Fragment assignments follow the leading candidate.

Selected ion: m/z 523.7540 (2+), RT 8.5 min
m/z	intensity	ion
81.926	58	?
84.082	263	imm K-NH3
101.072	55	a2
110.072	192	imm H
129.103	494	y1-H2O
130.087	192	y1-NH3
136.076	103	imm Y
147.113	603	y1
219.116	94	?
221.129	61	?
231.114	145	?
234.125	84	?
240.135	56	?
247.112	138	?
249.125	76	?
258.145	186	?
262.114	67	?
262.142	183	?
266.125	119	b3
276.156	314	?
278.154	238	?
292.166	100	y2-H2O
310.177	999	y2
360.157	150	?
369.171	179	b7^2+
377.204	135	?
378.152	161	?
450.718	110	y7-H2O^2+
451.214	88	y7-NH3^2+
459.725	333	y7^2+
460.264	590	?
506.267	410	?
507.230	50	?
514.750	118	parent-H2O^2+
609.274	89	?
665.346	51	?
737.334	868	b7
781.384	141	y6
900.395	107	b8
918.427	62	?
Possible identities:
#1 GAHAREDYK: 0.99
Chemical formula: C44H67N15O15
Calculated mass: 1045.4941 Da
Species: Mus musculus
Measured neutral mass: 1045.493 Da
Residues the ladder does not order: G1-A2, A4-D7

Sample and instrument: The material is from Mus musculus. Sample conditions: material: primary hepatocytes; genotype: liver-specific Cluh knockout. Proteolysis: trypsin. For these measurements the instrument was Q Exactive and fragmentation was done by HCD.